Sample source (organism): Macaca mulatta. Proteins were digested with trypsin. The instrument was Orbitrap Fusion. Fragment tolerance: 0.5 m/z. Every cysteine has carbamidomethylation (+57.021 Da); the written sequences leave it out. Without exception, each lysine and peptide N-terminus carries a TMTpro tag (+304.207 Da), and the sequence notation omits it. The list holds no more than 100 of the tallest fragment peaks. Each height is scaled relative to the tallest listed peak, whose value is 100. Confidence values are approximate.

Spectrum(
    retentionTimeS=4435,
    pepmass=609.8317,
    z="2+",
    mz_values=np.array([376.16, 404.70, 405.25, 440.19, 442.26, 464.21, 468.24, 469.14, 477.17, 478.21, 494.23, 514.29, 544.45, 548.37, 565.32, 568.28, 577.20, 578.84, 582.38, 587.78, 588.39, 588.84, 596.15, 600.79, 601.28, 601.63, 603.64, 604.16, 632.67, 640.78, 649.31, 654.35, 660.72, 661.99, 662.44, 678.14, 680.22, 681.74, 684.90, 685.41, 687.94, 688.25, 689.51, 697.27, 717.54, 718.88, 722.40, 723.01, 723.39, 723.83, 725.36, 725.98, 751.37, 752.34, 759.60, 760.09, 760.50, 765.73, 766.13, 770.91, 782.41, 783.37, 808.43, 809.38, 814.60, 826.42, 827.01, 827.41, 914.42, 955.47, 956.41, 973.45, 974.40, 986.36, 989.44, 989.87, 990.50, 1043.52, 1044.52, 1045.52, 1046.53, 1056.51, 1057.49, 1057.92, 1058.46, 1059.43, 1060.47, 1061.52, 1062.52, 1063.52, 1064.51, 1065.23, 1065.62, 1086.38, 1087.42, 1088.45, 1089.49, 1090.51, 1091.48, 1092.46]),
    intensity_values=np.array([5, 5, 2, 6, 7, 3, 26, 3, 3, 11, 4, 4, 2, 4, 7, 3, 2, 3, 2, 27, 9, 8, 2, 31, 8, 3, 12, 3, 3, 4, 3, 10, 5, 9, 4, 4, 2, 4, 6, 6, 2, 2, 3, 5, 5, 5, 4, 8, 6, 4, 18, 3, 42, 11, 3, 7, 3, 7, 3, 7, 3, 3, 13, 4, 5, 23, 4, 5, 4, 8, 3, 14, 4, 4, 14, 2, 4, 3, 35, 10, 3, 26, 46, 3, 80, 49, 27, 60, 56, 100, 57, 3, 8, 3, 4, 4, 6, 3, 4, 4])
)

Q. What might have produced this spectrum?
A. {"YWATFAR": "almost certain"}

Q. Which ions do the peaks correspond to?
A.
468.24  b1
469.14  b1 isotope
477.17  y4-NH3
494.23  y4
565.32  y5
600.79  precursor-H2O^2
654.35  b2
725.36  b3
751.37  y6
752.34  y6 isotope
808.43  b4-H2O
809.38  b4-H2O isotope
826.42  b4
955.47  b5-H2O
956.41  b5-H2O isotope
973.45  b5
974.40  b5 isotope
1044.52  b6
1045.52  b6 isotope

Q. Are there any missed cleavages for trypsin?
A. None.